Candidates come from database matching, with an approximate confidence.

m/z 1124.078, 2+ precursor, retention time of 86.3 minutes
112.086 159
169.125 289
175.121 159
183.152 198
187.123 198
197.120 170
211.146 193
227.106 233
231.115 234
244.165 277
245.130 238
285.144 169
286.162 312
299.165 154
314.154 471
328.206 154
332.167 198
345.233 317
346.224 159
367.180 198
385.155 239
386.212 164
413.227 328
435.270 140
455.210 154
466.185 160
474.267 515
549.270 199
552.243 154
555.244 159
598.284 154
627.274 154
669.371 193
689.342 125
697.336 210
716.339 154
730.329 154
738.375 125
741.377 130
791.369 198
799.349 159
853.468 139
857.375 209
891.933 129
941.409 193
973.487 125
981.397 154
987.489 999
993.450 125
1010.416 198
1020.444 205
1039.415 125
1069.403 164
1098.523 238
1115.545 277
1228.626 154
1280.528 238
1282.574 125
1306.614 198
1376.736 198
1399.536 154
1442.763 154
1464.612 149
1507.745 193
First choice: MLSVVPLMAGGGLFETGAGGSAPK (prob. 60%); other (prob. 40%)
Annotation:
- 244.165: y(2)
- 1507.745: y(17)
- 245.130: b(2)
- 332.167: b(3)
- 314.154: b(3)-H2O
- 413.227: b(4)-H2O
- 853.468: b(8)-H2O
- 1115.545: p-NH3^2

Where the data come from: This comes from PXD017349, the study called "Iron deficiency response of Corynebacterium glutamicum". In terms of species, the sample is from Corynebacterium glutamicum ATCC 13032. Conditions of this sample: strain: ATCC 13032; genotype: wild type; material: cells; medium: glucose minimal medium; time: late exponential phase; treatment: regular iron; dose: 36 µM iron. Protein digestion was performed with trypsin. Spectrometer: TripleTOF 6600.